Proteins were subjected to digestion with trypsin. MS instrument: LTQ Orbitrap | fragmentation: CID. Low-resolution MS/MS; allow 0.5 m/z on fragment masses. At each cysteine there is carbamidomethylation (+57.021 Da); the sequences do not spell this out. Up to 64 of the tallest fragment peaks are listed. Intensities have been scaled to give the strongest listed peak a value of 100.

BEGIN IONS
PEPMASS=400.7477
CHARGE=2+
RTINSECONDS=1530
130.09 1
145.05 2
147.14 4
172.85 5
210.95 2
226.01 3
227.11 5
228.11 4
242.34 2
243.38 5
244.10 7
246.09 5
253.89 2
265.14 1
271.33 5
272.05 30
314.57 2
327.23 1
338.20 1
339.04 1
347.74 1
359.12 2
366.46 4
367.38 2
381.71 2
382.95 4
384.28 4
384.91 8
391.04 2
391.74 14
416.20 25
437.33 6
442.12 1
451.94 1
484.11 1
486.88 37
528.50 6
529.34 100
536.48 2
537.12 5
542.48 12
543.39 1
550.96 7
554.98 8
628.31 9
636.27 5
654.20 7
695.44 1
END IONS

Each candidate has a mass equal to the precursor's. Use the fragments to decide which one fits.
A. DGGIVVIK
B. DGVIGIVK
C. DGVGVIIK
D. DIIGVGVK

The peptide is DGVIGIVK (B). b and y ion matches: 7 for A, 14 for B, 8 for C and 4 for D.

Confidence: secure
Annotated peaks:
- y1+, 147.14
- y2+, 246.09
- y4+, 416.20
- y5+, 529.34
- y6+, 628.31
- b2+, 172.85
- b3+, 272.05
- b4+, 384.91
- b7+, 654.20
- b3-H2O+, 253.89
- b6-H2O+, 537.12
- b7-H2O+, 636.27
- a2+, 145.05
- a3+, 244.10
- p-H2O++, 391.74